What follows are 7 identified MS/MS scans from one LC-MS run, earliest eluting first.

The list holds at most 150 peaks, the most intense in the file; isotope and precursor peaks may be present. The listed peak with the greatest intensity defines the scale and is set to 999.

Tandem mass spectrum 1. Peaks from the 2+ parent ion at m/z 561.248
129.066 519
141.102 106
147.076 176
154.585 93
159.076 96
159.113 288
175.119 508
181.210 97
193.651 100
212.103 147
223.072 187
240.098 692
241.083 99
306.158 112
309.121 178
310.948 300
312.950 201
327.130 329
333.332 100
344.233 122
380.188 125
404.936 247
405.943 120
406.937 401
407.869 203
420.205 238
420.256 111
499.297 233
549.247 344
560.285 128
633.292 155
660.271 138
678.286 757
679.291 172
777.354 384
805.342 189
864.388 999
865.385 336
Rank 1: EQSVEENMR
Certainty: firm, 99%
Interpreted peaks: 175.119 y1, 240.098 b2-H2O, 241.083 b2-NH3, 306.158 y2, 327.130 b3-H2O, 420.205 y3, 549.247 y4, 660.271 y5-H2O, 678.286 y5, 679.291 y5 13C, 777.354 y6, 864.388 y7, 865.385 y7 13C

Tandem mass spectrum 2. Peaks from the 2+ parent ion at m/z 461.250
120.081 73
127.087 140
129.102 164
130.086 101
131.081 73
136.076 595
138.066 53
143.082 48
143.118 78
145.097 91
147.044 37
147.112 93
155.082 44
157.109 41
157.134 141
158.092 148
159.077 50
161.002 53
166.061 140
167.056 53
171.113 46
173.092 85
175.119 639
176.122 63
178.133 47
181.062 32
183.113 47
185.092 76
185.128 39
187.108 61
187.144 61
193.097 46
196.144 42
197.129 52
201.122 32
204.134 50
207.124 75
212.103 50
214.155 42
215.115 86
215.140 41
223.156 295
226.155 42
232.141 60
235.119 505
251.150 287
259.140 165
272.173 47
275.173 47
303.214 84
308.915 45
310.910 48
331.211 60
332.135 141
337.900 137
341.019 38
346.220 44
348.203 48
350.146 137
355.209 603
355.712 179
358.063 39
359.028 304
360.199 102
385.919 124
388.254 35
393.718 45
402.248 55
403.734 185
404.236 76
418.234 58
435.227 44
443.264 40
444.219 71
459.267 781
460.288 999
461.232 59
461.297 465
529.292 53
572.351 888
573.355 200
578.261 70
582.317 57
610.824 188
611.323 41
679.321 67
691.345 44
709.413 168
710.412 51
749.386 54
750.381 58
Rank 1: DPHLGAVGR
Certainty: firm, 99%
Interpreted peaks: 157.109 y1-H2O, 158.092 y1-NH3, 175.119 y1, 176.122 y1 13C, 185.092 a2, 215.115 y2-NH3, 232.141 y2, 331.211 y3, 332.135 b3-H2O, 348.203 int(PHL), 350.146 b3, 355.209 y7²⁺, 355.712 y7²⁺ 13C, 402.248 y4, 403.734 y8²⁺, 404.236 y8²⁺ 13C, 459.267 y5, 572.351 y6, 573.355 y6 13C, 709.413 y7, 710.412 y7 13C

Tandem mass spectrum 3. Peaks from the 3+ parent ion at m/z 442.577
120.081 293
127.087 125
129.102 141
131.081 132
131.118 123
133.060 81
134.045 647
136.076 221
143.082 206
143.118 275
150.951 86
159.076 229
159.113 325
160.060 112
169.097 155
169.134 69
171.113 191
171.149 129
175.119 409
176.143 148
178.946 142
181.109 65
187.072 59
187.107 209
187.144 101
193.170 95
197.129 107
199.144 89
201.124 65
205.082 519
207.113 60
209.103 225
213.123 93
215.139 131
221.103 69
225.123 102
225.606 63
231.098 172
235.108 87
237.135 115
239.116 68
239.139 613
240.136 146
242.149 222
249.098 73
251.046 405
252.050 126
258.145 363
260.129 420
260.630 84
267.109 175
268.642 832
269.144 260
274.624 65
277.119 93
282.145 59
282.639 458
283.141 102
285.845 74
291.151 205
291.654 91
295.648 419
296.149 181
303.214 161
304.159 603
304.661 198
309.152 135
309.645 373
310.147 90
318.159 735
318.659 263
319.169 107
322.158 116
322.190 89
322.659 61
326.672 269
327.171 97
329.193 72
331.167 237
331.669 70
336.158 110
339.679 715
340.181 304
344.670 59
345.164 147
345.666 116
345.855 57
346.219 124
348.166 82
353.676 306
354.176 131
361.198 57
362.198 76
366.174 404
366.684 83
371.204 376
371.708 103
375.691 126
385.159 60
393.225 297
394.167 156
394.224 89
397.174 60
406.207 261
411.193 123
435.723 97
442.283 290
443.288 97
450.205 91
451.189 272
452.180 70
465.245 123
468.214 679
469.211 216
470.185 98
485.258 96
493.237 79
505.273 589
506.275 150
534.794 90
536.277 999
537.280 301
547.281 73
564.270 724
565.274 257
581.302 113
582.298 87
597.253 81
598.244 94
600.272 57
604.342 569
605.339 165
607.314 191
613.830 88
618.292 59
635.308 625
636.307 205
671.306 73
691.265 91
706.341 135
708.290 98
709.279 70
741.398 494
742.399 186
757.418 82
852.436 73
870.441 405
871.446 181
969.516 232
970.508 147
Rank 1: VSAVVEHVVSGSR
Certainty: firm, 99%
Interpreted peaks: 159.113 a2, 169.097 b2-H2O, 175.119 y1, 187.107 b2, 240.136 b3-H2O, 258.145 b3, 319.169 y3, 362.198 y7-H2O²⁺, 371.204 y7²⁺, 371.708 y7²⁺ 13C, 406.207 y4, 435.723 y8²⁺, 465.245 int(VVEH), 485.258 y9²⁺, 505.273 y5, 506.275 y5 13C, 534.794 y10²⁺, 604.342 y6, 613.830 y12²⁺, 741.398 y7, 742.399 y7 13C, 852.436 y8-H2O, 870.441 y8, 871.446 y8 13C, 969.516 y9

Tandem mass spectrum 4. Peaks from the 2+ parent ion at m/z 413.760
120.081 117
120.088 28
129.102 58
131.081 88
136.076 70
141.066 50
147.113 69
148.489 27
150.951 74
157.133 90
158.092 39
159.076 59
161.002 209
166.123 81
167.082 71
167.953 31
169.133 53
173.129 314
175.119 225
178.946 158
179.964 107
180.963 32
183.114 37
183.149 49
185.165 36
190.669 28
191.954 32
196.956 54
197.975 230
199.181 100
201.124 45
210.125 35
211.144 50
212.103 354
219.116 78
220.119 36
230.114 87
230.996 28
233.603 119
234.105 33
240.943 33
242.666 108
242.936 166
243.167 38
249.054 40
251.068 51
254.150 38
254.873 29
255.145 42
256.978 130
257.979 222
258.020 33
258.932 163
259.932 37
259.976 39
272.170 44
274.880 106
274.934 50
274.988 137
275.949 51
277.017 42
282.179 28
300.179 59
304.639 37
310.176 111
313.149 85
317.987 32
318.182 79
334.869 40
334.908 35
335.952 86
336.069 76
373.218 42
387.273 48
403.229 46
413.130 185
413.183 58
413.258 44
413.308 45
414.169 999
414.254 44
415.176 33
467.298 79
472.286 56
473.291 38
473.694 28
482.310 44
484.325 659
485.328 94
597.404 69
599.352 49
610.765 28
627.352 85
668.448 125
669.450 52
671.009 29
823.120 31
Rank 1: ASALPLVR
Certainty: good, 95%
Interpreted peaks: 131.081 a2, 141.066 b2-H2O, 158.092 y1-NH3, 159.076 b2, 175.119 y1, 212.103 b3-H2O, 230.114 b3, 242.666 y4²⁺, 243.167 y4²⁺ 13C, 282.179 int(ALP), 387.273 y3, 467.298 y4-NH3, 484.325 y4, 485.328 y4 13C, 597.404 y5, 668.448 y6, 669.450 y6 13C

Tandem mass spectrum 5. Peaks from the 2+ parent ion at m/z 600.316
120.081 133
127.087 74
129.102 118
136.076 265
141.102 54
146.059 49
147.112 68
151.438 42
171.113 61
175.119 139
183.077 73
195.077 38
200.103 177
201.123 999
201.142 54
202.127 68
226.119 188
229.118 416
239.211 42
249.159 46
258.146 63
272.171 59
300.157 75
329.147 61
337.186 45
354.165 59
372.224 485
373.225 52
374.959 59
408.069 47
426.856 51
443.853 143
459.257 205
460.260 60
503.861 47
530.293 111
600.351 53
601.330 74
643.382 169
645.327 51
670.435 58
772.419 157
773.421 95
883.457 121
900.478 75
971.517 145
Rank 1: DIAQELASPQK
Certainty: firm, 99%
Interpreted peaks: 129.102 y1-H2O, 147.112 y1, 200.103 int(AQ), 201.123 a2, 202.127 a2 13C, 226.119 int(PQ), 229.118 b2, 258.146 y2-NH3, 300.157 b3, 329.147 int(AQE), 372.224 y3, 373.225 y3 13C, 459.257 y4, 460.260 y4 13C, 530.293 y5, 643.382 y6, 772.419 y7, 773.421 y7 13C, 883.457 y8-NH3, 900.478 y8, 971.517 y9

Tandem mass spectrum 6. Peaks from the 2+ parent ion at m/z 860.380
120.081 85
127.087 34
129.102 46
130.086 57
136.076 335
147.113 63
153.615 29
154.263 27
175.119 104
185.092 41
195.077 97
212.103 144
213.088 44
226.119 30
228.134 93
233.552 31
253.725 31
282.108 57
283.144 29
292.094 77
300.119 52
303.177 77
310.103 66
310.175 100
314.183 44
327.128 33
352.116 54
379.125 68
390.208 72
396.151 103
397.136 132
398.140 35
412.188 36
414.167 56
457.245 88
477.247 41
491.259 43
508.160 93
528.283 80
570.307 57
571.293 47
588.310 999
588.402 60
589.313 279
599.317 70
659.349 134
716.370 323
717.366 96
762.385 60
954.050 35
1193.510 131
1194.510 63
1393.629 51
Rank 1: NPDSISNDDYAAFYK
Certainty: firm, 99%
Interpreted peaks: 120.081 Imm-F, 129.102 y1-H2O, 130.086 y1-NH3, 136.076 Imm-Y, 147.113 y1, 195.077 b2-NH3, 212.103 b2, 282.108 int(PDS-H2O), 300.119 int(PDS), 310.103 b3-NH3, 310.175 y2, 327.128 b3, 396.151 b4-H2O, 397.136 b4-NH3, 398.140 b4-NH3 13C, 414.167 b4, 457.245 y3, 528.283 y4, 599.317 y5, 762.385 y6, 1193.510 y10, 1194.510 y10 13C, 1393.629 y12

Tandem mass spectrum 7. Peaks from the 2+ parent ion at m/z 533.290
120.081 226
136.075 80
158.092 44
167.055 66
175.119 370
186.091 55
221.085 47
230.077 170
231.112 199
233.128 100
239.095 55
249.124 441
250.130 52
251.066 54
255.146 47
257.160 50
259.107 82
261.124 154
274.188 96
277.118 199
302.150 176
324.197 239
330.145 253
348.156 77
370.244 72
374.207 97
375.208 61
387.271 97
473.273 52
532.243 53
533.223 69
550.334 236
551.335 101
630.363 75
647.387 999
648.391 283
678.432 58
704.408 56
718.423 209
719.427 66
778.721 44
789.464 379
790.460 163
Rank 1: EFAAPYLVR
Certainty: firm, 99%
Interpreted peaks: 120.081 Imm-F, 136.075 Imm-Y, 158.092 y1-NH3, 175.119 y1, 233.128 int(PY-CO), 249.124 a2, 257.160 y2-NH3, 259.107 b2-H2O, 261.124 int(PY), 274.188 y2, 277.118 b2, 324.197 y5²⁺, 330.145 b3-H2O, 348.156 b3, 370.244 y3-NH3, 374.207 int(PYL), 387.271 y3, 473.273 int(PYLV), 550.334 y4, 551.335 y4 13C, 630.363 y5-NH3, 647.387 y5, 648.391 y5 13C, 718.423 y6, 719.427 y6 13C, 789.464 y7, 790.460 y7 13C

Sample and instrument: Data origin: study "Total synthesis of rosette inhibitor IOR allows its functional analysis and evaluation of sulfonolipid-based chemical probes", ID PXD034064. Photoaffinity probe (7.5 µM) labelling with UV crosslinking, then click chemistry to biotin-TAMRA. Streptavidin enrichment with on-bead trypsin/Lys-C digestion, or in-gel digestion. Nano-LC on a 50 cm C18 column, DDA on Q Exactive Plus/HF. The proteins were cleaved with trypsin.